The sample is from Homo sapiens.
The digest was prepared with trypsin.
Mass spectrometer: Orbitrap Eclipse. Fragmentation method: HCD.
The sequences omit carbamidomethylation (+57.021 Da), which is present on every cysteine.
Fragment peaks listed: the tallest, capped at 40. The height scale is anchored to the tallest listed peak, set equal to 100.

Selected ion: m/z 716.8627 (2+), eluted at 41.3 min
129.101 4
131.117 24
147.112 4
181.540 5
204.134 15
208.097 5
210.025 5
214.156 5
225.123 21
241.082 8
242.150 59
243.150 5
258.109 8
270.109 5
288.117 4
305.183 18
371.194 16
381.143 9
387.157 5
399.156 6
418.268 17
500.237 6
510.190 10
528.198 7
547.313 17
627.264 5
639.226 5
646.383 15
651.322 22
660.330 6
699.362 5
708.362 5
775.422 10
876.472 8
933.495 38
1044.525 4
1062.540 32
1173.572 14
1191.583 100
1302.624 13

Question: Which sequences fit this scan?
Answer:
1. IQEEGTEVELTGK, 0.99

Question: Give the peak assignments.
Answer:
y1: 147.112
y2: 204.134
y3: 305.183
y4: 418.268
y5: 547.313
y6: 646.383
y7: 775.422
y8: 876.472
y9: 933.495
y10: 1062.540
y11: 1191.583
y12^2: 660.330
b2: 242.150
b3: 371.194
b4: 500.237
y10-H2O: 1044.525
y11-H2O: 1173.572
y12-NH3: 1302.624
y12-H2O^2: 651.322
b2-NH3: 225.123
a2: 214.156
precursor-NH3^2: 708.362
internal-QE: 258.109

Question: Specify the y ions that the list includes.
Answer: y1, y2, y3, y4, y5, y6, y7, y8, y9, y10, y11 and y12.

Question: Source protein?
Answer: Alpha-2-macroglobulin (A2M, Q7SIH1, Bos taurus), residues 326 to 338.

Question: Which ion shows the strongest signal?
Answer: The peak at m/z 1191.583 is assigned to y11, which represents the last 11 residues (EEGTEVELTGK), charge 1+.